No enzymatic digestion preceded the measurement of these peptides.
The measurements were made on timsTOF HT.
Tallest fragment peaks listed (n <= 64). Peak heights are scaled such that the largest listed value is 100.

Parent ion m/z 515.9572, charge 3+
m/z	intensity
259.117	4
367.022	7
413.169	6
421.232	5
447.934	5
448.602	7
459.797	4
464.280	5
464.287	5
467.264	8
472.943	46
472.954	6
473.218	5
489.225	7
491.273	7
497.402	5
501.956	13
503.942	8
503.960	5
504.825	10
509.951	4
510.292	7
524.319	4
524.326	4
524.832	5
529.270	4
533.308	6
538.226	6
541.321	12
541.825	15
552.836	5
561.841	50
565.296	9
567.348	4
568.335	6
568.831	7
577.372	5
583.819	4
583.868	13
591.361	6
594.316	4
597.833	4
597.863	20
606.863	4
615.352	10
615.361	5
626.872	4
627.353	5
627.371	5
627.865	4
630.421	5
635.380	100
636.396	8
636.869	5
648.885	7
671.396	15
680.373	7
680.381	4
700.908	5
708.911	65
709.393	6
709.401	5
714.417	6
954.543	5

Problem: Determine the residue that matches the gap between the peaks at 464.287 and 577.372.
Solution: The gap is 113.085, which matches leucine or isoleucine (L/I), residue mass 113.084.

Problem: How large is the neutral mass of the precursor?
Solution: With 1.00728 as the proton mass, (m/z − 1.00728) × 3 = 1544.850 Da.

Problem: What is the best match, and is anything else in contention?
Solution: (ac)-SFFNFRKIFKLG
Posterior probability: 99%

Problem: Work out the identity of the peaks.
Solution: [(464.287, "y4"), (472.943, "y11 3+"), (504.825, "y8 2+"), (509.951, "precursor-H2O 3+"), (510.292, "precursor-NH3 3+"), (538.226, "b4"), (561.841, "y9 2+"), (577.372, "y5"), (626.872, "y10-NH3 2+"), (627.371, "y10-NH3 2+ isotope"), (635.380, "y10 2+"), (708.911, "y11 2+")]